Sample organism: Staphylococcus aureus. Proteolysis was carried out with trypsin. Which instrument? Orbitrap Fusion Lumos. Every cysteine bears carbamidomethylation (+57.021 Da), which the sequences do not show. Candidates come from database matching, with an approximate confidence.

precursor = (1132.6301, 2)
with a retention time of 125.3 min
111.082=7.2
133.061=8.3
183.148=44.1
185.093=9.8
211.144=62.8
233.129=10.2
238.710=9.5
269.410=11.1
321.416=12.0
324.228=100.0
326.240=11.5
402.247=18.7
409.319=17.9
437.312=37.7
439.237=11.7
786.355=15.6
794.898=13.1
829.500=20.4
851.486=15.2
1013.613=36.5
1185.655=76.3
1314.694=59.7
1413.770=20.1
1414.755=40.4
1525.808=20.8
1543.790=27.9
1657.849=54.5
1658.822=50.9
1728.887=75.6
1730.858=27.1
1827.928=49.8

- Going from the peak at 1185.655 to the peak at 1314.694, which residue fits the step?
  A gap of 129.039 fits glutamate (E), residue mass 129.043.

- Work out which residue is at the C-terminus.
  Arginine, R.

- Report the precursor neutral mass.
  That works out to 2263.246 Da: (m/z − 1.00728) × 2.

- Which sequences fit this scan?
  PILIVADEVEGDALTNIVLNR (very strong)

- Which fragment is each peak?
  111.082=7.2 ?
133.061=8.3 ?
183.148=44.1 a2
185.093=9.8 ?
211.144=62.8 b2
233.129=10.2 ?
238.710=9.5 ?
269.410=11.1 ?
321.416=12.0 ?
324.228=100.0 b3
326.240=11.5 ?
402.247=18.7 y3
409.319=17.9 a4
437.312=37.7 b4
439.237=11.7 ?
786.355=15.6 ?
794.898=13.1 ?
829.500=20.4 y7
851.486=15.2 b8
1013.613=36.5 y9
1185.655=76.3 y11
1314.694=59.7 y12
1413.770=20.1 y13
1414.755=40.4 ?
1525.808=20.8 y14-NH3
1543.790=27.9 ?
1657.849=54.5 y15
1658.822=50.9 ?
1728.887=75.6 y16
1730.858=27.1 ?
1827.928=49.8 y17